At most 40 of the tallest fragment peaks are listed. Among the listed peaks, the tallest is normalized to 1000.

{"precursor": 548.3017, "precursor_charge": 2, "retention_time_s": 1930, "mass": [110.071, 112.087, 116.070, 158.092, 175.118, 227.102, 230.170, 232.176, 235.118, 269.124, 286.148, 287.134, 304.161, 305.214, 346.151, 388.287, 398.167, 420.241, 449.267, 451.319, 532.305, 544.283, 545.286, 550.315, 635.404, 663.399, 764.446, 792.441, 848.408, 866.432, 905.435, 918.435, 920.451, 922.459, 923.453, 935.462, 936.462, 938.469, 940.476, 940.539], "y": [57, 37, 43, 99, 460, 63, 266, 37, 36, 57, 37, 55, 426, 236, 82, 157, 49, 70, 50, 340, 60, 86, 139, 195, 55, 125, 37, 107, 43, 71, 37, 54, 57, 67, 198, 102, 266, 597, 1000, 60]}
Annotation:
175.12: y1
304.16: y2
449.27: b2
550.32: b3
663.40: b4
792.44: b5
158.09: y1-NH3
286.15: y2-H2O
287.13: y2-NH3
532.31: b3-H2O
635.40: a4
764.45: a5
112.09: immonium R-NH3
305.21: tag ion
Peptide: [TMTpro]-GSTLEER, 99%
PTMs: a TMTpro tag on the N-terminus
Molecular formula: C39[13C]7H79N11[15N]2O17
Bond coverage: 5 of 6
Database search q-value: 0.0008
Order taken from the database: G1-S2

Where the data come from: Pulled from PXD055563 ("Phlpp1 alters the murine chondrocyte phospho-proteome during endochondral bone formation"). Source organism: Mus musculus. The sample: material: chondrocytes; extract: total protein (unenriched); fraction: 12. The peptides come from proteins digested with trypsin. Tandem mass spectra were obtained on Orbitrap Fusion Lumos.